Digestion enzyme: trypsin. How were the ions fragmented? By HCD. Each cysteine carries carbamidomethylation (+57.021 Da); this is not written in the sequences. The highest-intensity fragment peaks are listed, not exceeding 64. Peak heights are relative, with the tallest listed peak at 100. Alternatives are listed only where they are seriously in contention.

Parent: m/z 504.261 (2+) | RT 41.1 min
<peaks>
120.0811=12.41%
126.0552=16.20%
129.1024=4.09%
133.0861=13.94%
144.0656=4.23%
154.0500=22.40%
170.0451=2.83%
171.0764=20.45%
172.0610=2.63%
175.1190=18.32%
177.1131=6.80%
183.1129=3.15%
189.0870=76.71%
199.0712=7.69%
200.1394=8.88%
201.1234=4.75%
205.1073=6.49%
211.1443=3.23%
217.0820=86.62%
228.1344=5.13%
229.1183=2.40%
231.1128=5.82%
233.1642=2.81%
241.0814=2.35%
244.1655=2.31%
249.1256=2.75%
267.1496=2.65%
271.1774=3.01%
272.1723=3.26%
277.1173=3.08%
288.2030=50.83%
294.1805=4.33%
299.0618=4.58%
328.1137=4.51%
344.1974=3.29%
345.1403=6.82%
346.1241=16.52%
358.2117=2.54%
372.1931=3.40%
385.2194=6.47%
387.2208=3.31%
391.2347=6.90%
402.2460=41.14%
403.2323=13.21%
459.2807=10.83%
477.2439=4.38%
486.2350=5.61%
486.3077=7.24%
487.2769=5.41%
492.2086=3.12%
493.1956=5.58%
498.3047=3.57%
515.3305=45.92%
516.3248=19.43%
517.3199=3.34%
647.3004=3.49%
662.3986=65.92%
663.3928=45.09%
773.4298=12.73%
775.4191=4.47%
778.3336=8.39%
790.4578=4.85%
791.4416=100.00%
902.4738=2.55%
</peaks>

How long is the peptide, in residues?
The peptide has 8 residues.

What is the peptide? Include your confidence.
1. SEQ[+0.9840]FINLR (prob. 0.99)

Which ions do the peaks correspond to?
791.44 y6 | 217.08 b2 | 189.09 a2 | 662.40 y5 | 288.20 y2 | 515.33 y4 | 402.25 y3 | 175.12 y1 | 346.12 b3 | 120.08 imm(F) | 200.14 internal-IN-CO | 199.07 b2-H2O | 385.22 y3-NH3 | 493.20 b4 | 228.13 internal-IN | 328.11 b3-H2O | 498.30 y4-NH3 | 277.12 internal-Q[+0.9840]F | 271.18 y2-NH3 | 249.13 internal-Q[+0.9840]F-CO | 902.47 y7-H2O

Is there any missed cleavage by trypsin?
None.